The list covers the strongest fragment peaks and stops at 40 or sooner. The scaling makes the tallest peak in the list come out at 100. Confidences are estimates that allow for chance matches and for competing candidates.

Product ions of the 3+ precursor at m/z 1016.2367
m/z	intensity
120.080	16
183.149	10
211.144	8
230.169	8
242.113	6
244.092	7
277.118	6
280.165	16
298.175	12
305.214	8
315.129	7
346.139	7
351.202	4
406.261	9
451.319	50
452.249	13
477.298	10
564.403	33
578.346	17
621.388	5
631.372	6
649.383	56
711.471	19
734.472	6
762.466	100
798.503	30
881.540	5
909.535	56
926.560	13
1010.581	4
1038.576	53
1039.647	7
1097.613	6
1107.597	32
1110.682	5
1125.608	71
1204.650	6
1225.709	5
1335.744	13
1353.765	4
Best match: [TMTpro]-TATALFESPLSATVQDALQSFLK[TMTpro], firm
PTMs: a TMTpro tag on the N-terminus and a TMTpro tag on K23
Matched intensity: 95%
Bonds covered: 18 of 22
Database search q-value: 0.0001
Species: Mus musculus
Neutral mass: 3045.688 Da
Order not shown by the fragments: P9-L10, S11-V14
Marked peaks: 120.080 (imm. F) | 183.149 (internal-PL-CO) | 211.144 (internal-PL) | 244.092 (internal-QD) | 277.118 (internal-FE) | 280.165 (internal-SPL-H2O) | 298.175 (internal-SPL) | 305.214 (tag ion) | 315.129 (internal-QDA) | 406.261 (b_1) | 451.319 (y_1) | 477.298 (b_2) | 564.403 (y_2) | 578.346 (b_3) | 621.388 (a_4) | 631.372 (b_4-H2O) | 649.383 (b_4) | 711.471 (y_3) | 734.472 (a_5) | 762.466 (b_5) | 798.503 (y_4) | 881.540 (a_6) | 909.535 (b_6) | 926.560 (y_5) | 1010.581 (a_7) | 1038.576 (b_7) | 1039.647 (y_6) | 1097.613 (a_8) | 1107.597 (b_8-H2O) | 1110.682 (y_7) | 1125.608 (b_8) | 1204.650 (b_9-H2O) | 1225.709 (y_8) | 1335.744 (b_10) | 1353.765 (y_9)

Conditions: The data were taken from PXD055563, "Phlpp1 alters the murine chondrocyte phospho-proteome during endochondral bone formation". The sample was prepared from Mus musculus. Conditions of this sample: material: chondrocytes; extract: total protein (unenriched); fraction: 10. The protein sample was treated with trypsin for digestion. Mass spectrometer: Orbitrap Fusion Lumos.